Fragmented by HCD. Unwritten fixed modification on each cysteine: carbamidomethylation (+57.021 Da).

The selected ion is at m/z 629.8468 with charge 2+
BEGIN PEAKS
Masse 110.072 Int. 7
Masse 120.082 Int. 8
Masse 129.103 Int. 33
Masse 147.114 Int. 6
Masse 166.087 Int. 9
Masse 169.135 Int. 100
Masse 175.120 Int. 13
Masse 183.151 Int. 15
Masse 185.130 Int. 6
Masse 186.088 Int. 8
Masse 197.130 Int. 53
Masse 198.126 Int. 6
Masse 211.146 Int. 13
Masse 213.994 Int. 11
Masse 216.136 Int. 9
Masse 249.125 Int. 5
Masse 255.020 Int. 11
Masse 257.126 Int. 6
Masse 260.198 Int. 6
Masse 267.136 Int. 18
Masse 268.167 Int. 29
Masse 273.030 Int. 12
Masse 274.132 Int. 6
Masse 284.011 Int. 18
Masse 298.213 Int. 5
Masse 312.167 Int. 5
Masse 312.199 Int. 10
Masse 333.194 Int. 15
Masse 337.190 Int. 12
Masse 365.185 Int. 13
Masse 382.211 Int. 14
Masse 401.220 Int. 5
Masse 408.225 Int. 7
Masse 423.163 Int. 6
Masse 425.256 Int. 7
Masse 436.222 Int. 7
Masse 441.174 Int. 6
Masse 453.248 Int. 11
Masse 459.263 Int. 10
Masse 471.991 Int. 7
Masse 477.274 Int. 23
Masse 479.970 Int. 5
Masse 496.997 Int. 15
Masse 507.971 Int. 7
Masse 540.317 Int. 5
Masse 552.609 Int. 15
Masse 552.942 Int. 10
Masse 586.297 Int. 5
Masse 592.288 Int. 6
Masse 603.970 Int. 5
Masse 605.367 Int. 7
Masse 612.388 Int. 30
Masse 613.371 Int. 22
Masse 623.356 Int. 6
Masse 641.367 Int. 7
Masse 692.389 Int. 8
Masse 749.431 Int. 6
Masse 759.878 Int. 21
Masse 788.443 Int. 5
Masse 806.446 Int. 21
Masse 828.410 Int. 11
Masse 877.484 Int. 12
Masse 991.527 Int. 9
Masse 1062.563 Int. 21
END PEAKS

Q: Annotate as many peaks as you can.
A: 120.082 (imm F); 166.087 (y1); 169.135 (a2); 183.151 (internal PL-28); 186.088 (internal AN); 197.130 (b2); 198.126 (internal SK-18); 211.146 (internal PL); 216.136 (internal SK); 249.125 (y2-18); 257.126 (internal ANA); 267.136 (y2); 268.167 (b3); 365.185 (b4-17); 382.211 (b4); 425.256 (a5); 436.222 (b5-17); 453.248 (b5); 459.263 (y4-18); 477.274 (y4); 605.367 (y5); 749.431 (y7); 788.443 (y8-18); 806.446 (y8); 877.484 (y9); 991.527 (y10); 1062.563 (y11)

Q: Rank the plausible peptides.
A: PVANAGGSKPLTF
Assignment confidence: high, 99%

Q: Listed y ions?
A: y1, y2, y4, y5, y7, y8, y9, y10 and y11.

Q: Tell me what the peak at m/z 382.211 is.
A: Assignment for m/z 382.211: b4, i.e. the first 4 residues (PVAN), charge 1+.